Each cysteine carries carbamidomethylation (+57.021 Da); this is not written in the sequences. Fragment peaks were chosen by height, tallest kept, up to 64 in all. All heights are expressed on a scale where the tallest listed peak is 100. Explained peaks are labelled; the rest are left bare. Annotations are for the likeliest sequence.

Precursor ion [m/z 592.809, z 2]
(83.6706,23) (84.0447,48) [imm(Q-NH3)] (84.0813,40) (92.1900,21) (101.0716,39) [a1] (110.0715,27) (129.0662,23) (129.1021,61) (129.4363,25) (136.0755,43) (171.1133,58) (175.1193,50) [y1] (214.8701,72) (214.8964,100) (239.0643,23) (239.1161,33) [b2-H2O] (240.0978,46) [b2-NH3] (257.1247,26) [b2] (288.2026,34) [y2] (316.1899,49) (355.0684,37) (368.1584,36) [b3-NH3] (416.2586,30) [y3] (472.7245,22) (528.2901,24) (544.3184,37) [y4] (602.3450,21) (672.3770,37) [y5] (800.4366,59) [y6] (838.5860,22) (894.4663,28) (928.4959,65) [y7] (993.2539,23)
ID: QQQQQQQLR
Estimated probability: 99%
Other possibilities: none in contention
Elemental formula: C47H81N19O17 | Theoretical neutral mass: 1183.6058 Da | Share of listed intensity explained: 42% | Bond coverage: 7 of 8 | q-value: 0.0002 | Stretches of unproven order: none

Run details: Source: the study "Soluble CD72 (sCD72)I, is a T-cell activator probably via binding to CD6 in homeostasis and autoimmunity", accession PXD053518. Taxonomy: Homo sapiens. Experimental condition: material: activated CD4+ T cells; clinical group: healthy; extract: anti-V5 immunoprecipitation, in-gel tryptic digest. For digestion, trypsin was used. Instrument = Q Exactive HF; fragmentation = HCD.